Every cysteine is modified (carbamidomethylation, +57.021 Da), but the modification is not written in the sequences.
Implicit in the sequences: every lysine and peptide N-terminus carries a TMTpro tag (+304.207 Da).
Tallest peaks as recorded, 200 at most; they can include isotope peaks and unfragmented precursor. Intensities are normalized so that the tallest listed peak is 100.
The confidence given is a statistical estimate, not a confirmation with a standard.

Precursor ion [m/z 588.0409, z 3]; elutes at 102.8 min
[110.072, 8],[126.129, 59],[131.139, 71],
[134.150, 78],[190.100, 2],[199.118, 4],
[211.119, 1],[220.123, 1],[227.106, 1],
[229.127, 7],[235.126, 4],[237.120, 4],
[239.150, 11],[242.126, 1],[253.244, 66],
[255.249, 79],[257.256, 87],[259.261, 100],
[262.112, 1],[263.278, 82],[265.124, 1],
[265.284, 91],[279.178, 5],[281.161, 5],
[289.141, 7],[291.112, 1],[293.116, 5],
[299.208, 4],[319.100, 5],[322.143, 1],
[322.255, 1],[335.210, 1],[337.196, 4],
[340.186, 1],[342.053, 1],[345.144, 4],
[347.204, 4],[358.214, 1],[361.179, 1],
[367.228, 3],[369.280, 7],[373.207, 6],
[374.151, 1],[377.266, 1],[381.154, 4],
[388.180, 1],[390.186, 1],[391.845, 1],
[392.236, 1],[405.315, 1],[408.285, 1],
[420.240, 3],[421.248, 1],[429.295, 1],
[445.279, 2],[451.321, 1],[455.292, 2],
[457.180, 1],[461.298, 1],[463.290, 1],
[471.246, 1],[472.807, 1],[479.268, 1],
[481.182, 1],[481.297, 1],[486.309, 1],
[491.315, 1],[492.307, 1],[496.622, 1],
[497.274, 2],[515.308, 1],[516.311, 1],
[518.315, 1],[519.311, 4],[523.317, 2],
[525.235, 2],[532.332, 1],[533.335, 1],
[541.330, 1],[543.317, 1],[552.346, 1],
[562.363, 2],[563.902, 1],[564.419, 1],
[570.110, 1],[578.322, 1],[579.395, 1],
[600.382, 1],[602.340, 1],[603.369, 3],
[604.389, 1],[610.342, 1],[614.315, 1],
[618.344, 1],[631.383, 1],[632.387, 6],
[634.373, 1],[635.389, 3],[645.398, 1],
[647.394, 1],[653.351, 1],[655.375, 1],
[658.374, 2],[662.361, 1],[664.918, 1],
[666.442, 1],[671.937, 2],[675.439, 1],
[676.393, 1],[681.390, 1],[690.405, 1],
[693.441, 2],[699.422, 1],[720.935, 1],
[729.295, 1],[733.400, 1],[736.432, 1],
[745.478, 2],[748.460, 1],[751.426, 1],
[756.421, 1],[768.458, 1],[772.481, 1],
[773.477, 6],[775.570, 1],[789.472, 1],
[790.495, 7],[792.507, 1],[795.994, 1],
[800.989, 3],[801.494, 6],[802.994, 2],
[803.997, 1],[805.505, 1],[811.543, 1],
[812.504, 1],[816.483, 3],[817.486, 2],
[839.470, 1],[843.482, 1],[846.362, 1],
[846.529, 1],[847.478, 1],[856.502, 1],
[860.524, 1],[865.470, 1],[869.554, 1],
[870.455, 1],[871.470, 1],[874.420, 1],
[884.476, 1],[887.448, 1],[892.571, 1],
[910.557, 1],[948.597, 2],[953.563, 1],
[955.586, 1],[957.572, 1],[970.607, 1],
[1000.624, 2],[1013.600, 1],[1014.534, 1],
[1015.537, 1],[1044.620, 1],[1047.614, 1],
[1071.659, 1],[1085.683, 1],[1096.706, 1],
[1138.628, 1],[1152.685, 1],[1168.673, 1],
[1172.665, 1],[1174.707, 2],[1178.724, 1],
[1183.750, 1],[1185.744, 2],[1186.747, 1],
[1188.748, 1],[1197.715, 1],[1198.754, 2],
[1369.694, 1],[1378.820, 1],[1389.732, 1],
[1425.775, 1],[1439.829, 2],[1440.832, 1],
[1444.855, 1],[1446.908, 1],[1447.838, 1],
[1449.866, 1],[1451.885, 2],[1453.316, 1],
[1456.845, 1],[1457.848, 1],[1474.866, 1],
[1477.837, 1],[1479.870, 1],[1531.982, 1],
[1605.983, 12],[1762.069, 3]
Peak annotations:
451.32: y1 +K
693.44: y3 +EL
790.50: y4 +P
671.94: y9++
420.24: b1 +D
519.31: b2 +V
632.39: b3 +L
745.48: b4 +L
675.44: y3-H2O
772.48: y4-H2O
773.48: y4-NH3
1000.62: y6-NH3
955.59: b6-NH3
647.39: b9-H2O++
491.32: a2
604.39: a3
126.13: reporter ion
131.14: reporter ion
134.15: reporter ion
Putative peptide: DVLLARPELK
Confidence in the match: 90%
Other possibilities: none close
Mods: only the fixed ones; Formula: C68[13C]14H142N16[15N]4O21; Monoisotopic mass: 1761.1010 Da; Error: -0.0 ppm; Matched intensity: 24%; Backbone bonds with an ion: 7 of 9; Measured neutral mass: 1761.101 Da; Order not fixed by the main ion series: A5-R6, E8-L9

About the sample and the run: organism=Cricetulus griseus. Sample details: run type: fraction series; strain: CHO-K1 GS; material: cells; extract: tryptic peptides, high pH reversed-phase fraction; fraction: fraction 3. The sample was digested using trypsin. Note that the instrument was timsTOF Pro.